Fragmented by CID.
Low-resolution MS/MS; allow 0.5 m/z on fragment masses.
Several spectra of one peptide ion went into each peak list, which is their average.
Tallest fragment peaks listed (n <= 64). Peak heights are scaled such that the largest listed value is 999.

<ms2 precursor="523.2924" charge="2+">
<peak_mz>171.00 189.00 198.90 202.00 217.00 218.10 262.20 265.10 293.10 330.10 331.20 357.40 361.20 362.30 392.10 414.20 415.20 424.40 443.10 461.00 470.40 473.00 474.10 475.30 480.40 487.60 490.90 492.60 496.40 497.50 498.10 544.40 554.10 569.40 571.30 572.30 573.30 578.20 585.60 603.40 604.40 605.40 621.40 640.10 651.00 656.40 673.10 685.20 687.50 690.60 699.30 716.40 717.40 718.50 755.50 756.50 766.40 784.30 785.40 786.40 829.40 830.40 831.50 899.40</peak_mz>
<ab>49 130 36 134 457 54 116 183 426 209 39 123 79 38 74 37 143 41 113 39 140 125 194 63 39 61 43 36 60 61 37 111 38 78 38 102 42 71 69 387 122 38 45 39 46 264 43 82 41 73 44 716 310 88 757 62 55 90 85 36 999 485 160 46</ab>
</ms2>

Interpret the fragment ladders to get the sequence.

Precursor m/z 523.2924 at 2+ works out to 1044.570 Da neutral mass.

Reading from the C-terminal end, the y series starts at water plus a proton (19.018):
y2 262.20: +243.18 = a gap that fits D + K/Q, or E + N, or G + W, or R + S (order open)
y3 361.20: +99.00 = V
y4 474.10: +112.90 = L/I
y5 603.40: +129.30 = E
y6 716.40: +113.00 = L/I
y7 829.40: +113.00 = L/I
Spacing between the final y ion and MH+: 216.18 = a gap that fits C + L/I, or D + T, or E + S (order open)

Start at 1.007 (a proton) and follow the b series from the N-terminus:
b2 217.00: +215.99 = a gap that fits C + L/I, or D + T, or E + S (order open)
b3 330.10: +113.10 = L/I
b4 443.10: +113.00 = L/I
b5 572.30: +129.20 = E
b6 685.20: +112.90 = L/I
b7 784.30: +99.10 = V
b8 899.40: +115.10 = D
What is left from the last b ion to MH+ less water: 128.17 = K/Q

Partial sequence: [215.99]LLELVD(K/Q). Leu and Ile weigh the same, so both are written L.

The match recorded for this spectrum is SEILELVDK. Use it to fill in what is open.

SE accounts for the 215.99 gap (calc. 216.075).
Peptide mass: 1044.570 Da (calculated).

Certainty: 99%
Interpreted peaks: y2 +DK at 262.20 | y3 +V at 361.20 | y4 +L at 474.10 | y5 +E at 603.40 | y6 +L at 716.40 | y7 +I at 829.40 | b2 +SE at 217.00 | b3 +I at 330.10 | b4 +L at 443.10 | b5 +E at 572.30 | b6 +L at 685.20 | b7 +V at 784.30 | b8 +D at 899.40 | y6-NH3 at 699.30 | b2-H2O at 198.90 | b5-H2O at 554.10 | b7-H2O at 766.40 | a2 at 189.00 | y7²⁺ or a4 at 415.20 | y4 13C at 475.30 | b5 13C at 573.30 | y5 13C at 604.40 | y6 13C at 717.40 | y7 13C at 830.40